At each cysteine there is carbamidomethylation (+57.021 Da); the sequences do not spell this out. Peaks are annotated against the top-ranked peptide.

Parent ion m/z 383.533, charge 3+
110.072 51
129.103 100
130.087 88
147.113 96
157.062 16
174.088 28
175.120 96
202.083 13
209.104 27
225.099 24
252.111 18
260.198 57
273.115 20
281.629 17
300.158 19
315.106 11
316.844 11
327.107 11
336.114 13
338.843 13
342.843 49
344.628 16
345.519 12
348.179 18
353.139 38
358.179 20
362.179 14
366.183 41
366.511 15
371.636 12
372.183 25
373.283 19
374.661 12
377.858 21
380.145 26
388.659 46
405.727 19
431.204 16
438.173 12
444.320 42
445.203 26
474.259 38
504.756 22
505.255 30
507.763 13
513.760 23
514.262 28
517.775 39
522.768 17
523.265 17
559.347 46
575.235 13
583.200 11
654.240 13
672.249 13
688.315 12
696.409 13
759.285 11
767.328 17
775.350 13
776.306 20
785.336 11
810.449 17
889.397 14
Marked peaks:
mz,ion
147.11,y1
260.20,y2
373.28,y3
444.32,y4
559.35,y5
696.41,y6
810.45,y7
405.73,y7++
474.26,y8++
517.78,y9++
345.52,y9+++
202.08,b2
353.14,b6++
776.31,b7
388.66,b7++
889.40,b8
445.20,b8++
129.10,y1-H2O
130.09,y1-NH3
344.63,b6-NH3++
759.29,b7-NH3
380.15,b7-NH3++
174.09,a2
377.86,parent-NH3+++
225.10,int. SH
252.11,int. HN
300.16,int. DAL
438.17,int. NHDA
110.07,imm H
Possible sequences:
1) NSHNHDALLK (confidence 99%)
Molecular formula: C48H77N17O16; Theoretical neutral mass: 1147.5734 Da; Intensity explained: 58%; Backbone bonds with an ion: 9 of 9

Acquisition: Source organism: Homo sapiens. Fragmentation = HCD.